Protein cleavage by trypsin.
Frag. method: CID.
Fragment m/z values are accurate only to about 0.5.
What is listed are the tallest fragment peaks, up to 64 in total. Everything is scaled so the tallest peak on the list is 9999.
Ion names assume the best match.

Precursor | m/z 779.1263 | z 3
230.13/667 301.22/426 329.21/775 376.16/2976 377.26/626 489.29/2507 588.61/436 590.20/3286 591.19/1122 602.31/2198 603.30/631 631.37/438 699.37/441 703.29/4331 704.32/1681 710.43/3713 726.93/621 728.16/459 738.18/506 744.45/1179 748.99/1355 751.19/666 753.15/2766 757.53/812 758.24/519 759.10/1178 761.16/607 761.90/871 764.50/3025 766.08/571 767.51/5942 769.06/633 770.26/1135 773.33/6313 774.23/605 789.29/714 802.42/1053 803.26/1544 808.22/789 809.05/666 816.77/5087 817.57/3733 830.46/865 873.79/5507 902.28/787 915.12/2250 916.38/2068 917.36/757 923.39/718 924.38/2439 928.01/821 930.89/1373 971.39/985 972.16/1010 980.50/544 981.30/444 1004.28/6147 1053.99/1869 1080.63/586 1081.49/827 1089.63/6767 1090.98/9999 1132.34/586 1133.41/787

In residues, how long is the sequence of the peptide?
A total of 16 residues.

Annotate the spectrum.
y1 +K[TMT6plex] = 376.16; y2 +L = 489.29; y3 +T = 590.20; y4 +L = 703.29; y5 +V = 802.42; y6 +N = 916.38; y8 +SE = 1132.34; y9++ +E = 631.37; y12++ +LRE = 830.46; y14++ +TV = 930.89; y15++ +F = 1004.28; b1 +[TMT6plex]-V = 329.21; b5 = 789.29; b8++ +REE = 602.31; b10++ +SE = 710.43; b11++ +N = 767.51; b12++ +V = 816.77; b13++ +L = 873.79; b14++ +T = 924.38; b15++ +L = 980.50; b11-H2O++ = 758.24; b14-H2O++ = 915.12; b15-H2O++ = 971.39; a1 = 301.22; precursor-H2O+++ = 773.33; y1 isotope = 377.26; y3 isotope = 591.19; y4 isotope = 704.32; y6 isotope = 917.36

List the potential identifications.
[TMT6plex]-VFTVLREESENVLTLK[TMT6plex] - 0.99